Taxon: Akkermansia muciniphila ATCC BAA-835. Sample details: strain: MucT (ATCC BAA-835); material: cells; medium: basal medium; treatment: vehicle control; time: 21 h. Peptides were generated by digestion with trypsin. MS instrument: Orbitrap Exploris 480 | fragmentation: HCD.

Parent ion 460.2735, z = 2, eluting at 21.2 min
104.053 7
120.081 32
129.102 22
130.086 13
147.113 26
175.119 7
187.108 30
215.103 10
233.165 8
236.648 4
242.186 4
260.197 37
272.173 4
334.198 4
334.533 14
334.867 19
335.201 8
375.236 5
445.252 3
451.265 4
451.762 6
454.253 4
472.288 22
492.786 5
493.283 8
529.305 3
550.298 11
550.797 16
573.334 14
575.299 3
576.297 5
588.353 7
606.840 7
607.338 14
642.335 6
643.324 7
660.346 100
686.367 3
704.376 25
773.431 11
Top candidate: QRLFDLK
ID confidence: 90%
Chemical formula: C42H70N12O11; Calculated mass: 918.5287 Da; Mass error: +4.1 ppm; Bonds covered: 2 of 6; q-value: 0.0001; Order not shown by the fragments: Q1-D5
Ions assigned: imm(F) = 120.081, y1-H2O+ = 129.102, y1-NH3+ = 130.086, y1+ = 147.113, y2-H2O+ = 242.186, y2+ = 260.197, precursor-H2O++ = 451.265, precursor-NH3++ = 451.762, b5-H2O+ = 642.335, b5-NH3+ = 643.324, b5+ = 660.346, b6+ = 773.431
Likely also present: DVMTPLSR/2 at m/z 459.74, with y1+ = 175.119, b2+ = 215.103, y3+ = 375.236, y4+ = 472.288, y5+ = 573.334, y6+ = 704.376